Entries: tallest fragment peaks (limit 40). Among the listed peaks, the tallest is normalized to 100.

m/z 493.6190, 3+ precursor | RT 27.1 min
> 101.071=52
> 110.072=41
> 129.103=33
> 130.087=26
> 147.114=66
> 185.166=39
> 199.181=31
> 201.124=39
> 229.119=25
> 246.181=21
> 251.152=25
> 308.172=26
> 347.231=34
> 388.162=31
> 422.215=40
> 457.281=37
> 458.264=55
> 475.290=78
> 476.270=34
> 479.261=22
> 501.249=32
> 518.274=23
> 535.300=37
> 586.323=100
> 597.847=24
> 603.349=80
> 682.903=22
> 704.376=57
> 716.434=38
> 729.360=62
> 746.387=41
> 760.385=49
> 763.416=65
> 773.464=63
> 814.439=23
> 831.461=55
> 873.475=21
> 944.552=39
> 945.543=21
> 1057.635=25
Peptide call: NGIHIIDLQQTVK (prob. 0.99)
Intensity explained: 73%
Cleavages seen: 11 of 12
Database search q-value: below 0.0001
Precursor neutral mass: 1477.835 Da
Residues whose order the peaks leave open: G2-I3
Peaks accounted for: y5-NH3 (586.323), y5 (603.349), y4 (475.290), y1 (147.114), b7 (763.416), y7 (831.461), y4-NH3 (458.264), imm(Q) (101.071), b7-NH3 (746.387), imm(H) (110.072), b4 (422.215), y8 (944.552), internal-TV (201.124), y6 (716.434), b5 (535.300), y4-H2O (457.281), y3 (347.231), y1-H2O (129.103), y1-NH3 (130.087), internal-GIH (308.172), internal-ID (229.119), y9 (1057.635), internal-IH (251.152), y10²⁺ (597.847), b5-NH3 (518.274), y7-NH3 (814.439), y12²⁺ (682.903), internal-HIID (479.261), y2 (246.181)

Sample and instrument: Experimental condition: material: cells; genotype: wild type; treatment: electron donor: methanol; dose: 20 mM; medium: sulfate basal medium with cobalt and vitamin B12; time: mid-exponential phase. The peptides result from digestion with trypsin. Run on Orbitrap Exploris 480, fragmented with HCD.